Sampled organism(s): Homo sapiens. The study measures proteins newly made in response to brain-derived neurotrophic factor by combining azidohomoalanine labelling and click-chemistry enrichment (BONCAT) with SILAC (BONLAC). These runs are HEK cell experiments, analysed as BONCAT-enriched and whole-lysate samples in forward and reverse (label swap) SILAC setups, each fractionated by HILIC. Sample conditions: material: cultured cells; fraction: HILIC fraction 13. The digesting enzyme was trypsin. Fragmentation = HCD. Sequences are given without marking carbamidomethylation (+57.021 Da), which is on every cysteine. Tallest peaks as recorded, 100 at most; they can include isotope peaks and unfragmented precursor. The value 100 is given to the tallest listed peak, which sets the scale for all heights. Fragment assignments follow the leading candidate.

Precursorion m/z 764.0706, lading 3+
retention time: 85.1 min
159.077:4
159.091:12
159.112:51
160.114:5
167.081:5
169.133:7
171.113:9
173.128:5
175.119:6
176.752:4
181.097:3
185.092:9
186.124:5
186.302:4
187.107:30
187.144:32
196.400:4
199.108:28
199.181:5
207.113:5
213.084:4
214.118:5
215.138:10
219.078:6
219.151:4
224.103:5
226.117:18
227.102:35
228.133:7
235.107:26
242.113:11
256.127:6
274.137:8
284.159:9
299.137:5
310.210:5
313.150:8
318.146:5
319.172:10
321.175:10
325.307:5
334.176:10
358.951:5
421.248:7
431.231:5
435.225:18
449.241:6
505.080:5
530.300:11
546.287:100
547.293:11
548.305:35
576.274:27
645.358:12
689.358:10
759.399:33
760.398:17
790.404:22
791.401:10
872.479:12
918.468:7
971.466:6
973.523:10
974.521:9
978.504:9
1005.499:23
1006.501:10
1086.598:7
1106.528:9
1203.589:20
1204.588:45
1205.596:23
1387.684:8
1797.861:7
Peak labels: {"321.175": "y3 +SSK", "449.241": "y4 +Q", "546.287": "y5 +P", "645.358": "y6 +V", "759.399": "y7 +N", "872.479": "y8 +I", "973.523": "y9 +T", "1086.598": "y10 +I", "187.107": "b2 +SV", "274.137": "b3 +S", "978.504": "b9", "1204.588": "b11 +PE", "431.231": "y4-H2O", "256.127": "b3-H2O", "159.112": "a2", "313.150": "internal PQS", "334.176": "internal VSF", "435.225": "internal SFSL", "160.114": "a2 isotope", "547.293": "y5 isotope", "760.398": "y7 isotope", "974.521": "y9 isotope", "1205.596": "b11 isotope"}
Putative peptide: SVSFSLKNDPEITINVPQSSK
Assignment confidence: confident, 99%
Molecular formula: C100H164N26O35
Calculated mass: 2289.1852 Da
Precursor error: +2.1 ppm
Protein match: Origin recognition complex subunit 2 (ORC2, Q13416)
Organism: Homo sapiens
Order not fixed by the main ion series: S1-V2, F4-D9, P10-E11, S19-K21